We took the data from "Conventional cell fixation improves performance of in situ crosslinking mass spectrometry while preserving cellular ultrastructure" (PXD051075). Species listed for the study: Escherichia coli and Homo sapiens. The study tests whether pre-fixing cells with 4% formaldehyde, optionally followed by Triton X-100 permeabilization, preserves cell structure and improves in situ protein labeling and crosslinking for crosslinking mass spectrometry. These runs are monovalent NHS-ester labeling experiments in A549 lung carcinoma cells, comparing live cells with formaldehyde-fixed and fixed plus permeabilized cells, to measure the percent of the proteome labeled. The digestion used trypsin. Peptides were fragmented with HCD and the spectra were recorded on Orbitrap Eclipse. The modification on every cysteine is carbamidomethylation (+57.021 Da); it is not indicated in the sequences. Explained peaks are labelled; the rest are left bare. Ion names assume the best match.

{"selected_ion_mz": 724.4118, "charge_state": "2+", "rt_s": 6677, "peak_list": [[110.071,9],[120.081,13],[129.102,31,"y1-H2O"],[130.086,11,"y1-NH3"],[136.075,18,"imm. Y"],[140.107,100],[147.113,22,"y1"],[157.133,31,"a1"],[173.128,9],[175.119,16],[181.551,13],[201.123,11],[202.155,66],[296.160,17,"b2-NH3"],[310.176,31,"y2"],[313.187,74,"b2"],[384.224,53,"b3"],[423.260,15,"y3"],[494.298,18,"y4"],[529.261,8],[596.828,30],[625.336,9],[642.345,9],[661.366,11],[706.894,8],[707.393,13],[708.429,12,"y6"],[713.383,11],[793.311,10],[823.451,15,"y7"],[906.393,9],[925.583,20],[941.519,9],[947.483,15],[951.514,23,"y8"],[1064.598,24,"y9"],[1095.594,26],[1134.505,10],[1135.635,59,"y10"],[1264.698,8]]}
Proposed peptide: K(+56.03)QALQDTLALYK
Confidence: 90%
Modifications: propionylation on K1; Monoisotopic mass: 1446.8082 Da; Precursor error: +0.6 ppm; Protein match: Spectrin beta chain, non-erythrocytic 1 (SPTBN1, Q01082); Residues: 842-853; Protein's organism: Homo sapiens; Measured neutral mass: 1446.809 Da